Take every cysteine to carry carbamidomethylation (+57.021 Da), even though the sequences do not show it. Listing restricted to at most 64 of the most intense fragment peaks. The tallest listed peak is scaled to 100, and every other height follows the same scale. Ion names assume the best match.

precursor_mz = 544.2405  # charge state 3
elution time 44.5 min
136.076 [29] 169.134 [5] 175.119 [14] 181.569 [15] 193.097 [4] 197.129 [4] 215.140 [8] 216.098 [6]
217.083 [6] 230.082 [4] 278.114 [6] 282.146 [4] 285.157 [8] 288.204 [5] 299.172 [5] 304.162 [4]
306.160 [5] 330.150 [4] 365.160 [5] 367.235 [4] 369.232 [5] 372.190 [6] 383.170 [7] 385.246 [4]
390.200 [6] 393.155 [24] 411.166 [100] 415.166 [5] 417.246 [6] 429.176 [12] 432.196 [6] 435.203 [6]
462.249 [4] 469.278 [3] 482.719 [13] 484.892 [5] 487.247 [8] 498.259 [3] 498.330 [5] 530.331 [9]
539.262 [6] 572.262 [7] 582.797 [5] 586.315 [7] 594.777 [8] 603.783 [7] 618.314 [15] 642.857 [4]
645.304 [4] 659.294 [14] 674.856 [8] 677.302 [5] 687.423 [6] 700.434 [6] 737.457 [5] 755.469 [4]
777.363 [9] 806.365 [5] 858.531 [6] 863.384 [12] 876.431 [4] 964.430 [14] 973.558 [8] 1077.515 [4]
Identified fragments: immonium Y at 136.08; y1 at 175.12; b3 at 278.11; y2 at 306.16; y5^2 at 330.15; y7^2 at 432.20; y3 at 435.20; y8^2 at 482.72; y9^2 at 539.26; y4 at 572.26; y10-H2O^2 at 594.78; y10^2 at 603.78; y11-CH4SO^2 at 645.30; y5 at 659.29; y11^2 at 677.30; y6 at 806.37; y7 at 863.38; y8 at 964.43; y9 at 1077.52
Match: GGYM(ox)ELTGFSHEMR - 0.99
Molecular formula: C69H103N19O23S2
Theoretical neutral mass: 1629.6916 Da
Precursor mass error: +5.0 ppm
Backbone bonds with an ion: 11 of 13
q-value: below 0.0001
Organism: Saccharomyces cerevisiae
Neutral mass: 1629.700 Da
Residues the ladder does not order: G1-Y3

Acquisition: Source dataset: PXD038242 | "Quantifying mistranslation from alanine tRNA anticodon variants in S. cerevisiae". Biological source: Saccharomyces cerevisiae. Conditions of this sample: material: cells; medium: medium lacking leucine and uracil. For digestion, trypsin was used. Spectra were acquired by HCD fragmentation; the instrument was Orbitrap Eclipse.